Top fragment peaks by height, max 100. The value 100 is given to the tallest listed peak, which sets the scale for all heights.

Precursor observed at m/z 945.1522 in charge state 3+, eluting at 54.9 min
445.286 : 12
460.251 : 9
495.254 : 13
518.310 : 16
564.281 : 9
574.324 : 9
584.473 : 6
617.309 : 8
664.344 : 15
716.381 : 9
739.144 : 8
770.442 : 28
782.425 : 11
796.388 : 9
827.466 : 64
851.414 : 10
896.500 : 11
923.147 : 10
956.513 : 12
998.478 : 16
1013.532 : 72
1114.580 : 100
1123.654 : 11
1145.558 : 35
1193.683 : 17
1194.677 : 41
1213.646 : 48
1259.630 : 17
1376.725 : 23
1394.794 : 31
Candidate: LAMFAM[Oxidation]LGFFIQAYVTGEGPVENLAK
Assignment confidence: 0.55
Close rivals: LAM[Oxidation]FAMLGFFIQAYVTGEGPVENLAK (0.30)
Observed mass: 2832.435 Da
Peaks accounted for (top candidate): 1114.580 y_11, 1013.532 y_10, 827.466 y_8, 1213.646 y_12, 1145.558 b_10, 770.442 y_7, 1376.725 y_13, 1259.630 y_23^2, 998.478 b_9, 956.513 y_9, 851.414 b_8, 574.324 y_5

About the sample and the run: The sample was taken from Arabidopsis thaliana. Experimental condition: strain: Col-0; time: 2.5 weeks growth; medium: soil, 16 hour photoperiod. Proteins were subjected to digestion with trypsin. Mass spectrometer: Q Exactive.